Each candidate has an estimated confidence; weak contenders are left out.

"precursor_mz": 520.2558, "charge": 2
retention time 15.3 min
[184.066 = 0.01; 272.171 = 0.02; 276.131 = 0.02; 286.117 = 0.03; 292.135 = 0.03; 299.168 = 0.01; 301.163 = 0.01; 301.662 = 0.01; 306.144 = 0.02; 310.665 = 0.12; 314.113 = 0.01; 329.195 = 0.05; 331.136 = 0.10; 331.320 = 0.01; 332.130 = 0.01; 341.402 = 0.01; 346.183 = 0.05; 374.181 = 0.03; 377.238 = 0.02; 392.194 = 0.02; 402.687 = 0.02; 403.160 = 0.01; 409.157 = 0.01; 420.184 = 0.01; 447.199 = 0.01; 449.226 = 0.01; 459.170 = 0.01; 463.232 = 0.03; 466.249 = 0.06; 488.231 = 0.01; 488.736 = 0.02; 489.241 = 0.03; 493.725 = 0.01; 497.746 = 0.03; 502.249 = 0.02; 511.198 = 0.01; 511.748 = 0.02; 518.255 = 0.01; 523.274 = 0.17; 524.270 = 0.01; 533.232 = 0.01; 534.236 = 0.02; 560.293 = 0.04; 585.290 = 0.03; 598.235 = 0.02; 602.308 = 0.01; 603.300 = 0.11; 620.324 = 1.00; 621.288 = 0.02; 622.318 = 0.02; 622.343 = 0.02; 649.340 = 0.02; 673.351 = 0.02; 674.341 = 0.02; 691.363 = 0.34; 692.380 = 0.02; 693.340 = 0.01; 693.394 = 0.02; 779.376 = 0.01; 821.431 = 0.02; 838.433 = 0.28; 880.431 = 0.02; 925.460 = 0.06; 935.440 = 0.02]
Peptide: [Carbamidomethyl]-GSFAPGHGPR
Confidence in the match: high
Other candidates: none close
PTMs: carbamidomethylation on the N-terminus; Theoretical neutral mass: 1038.4995 Da; Bonds covered: 8 of 9; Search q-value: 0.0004; From protein: Transmembrane protein 160 (TMEM160, Q9NX00); Location: 35-44; Organism: Homo sapiens; Precursor neutral mass: 1038.497 Da
Peak identities:
| m/z | ion |
|---|---|
| 272.171 | y2 |
| 306.144 | internal SFA |
| 310.665 | y6^2 |
| 329.195 | y3 |
| 331.136 | b3-18 |
| 346.183 | y7^2 |
| 392.194 | a4 |
| 420.184 | b4 |
| 449.226 | y4-17 |
| 463.232 | y9^2 |
| 466.249 | y4 |
| 511.748 | parent-17^2 |
| 523.274 | y5 |
| 603.300 | y6-17 |
| 620.324 | y6 |
| 674.341 | y7-17 |
| 691.363 | y7 |
| 838.433 | y8 |
| 925.460 | y9 |

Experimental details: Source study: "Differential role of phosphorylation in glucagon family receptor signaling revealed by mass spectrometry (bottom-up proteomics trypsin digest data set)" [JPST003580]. Biological source: Homo sapiens. The study asks which C-terminal tail residues of glucagon-family class B1 GPCRs (GCGR, GIPR, GLP-1R) become phosphorylated after agonist stimulation. In this bottom-up dataset, HEK293-derived cells transiently expressing FLAG-tagged GCGR or GIPR were stimulated for 10 min with 1 µM native peptide agonist or DMSO vehicle. In a further GCGR experiment, cells were treated with a biotinylated agonist or antagonist and the receptor was enriched on streptavidin. Receptors were immunoprecipitated or enriched and digested with trypsin for phosphopeptide quantification. Recorded for this sample: strain: FreeStyle 293-F; material: cells; treatment: glucagon (1-29); dose: 1 µM; time: 10 min. Cleavage enzyme: trypsin.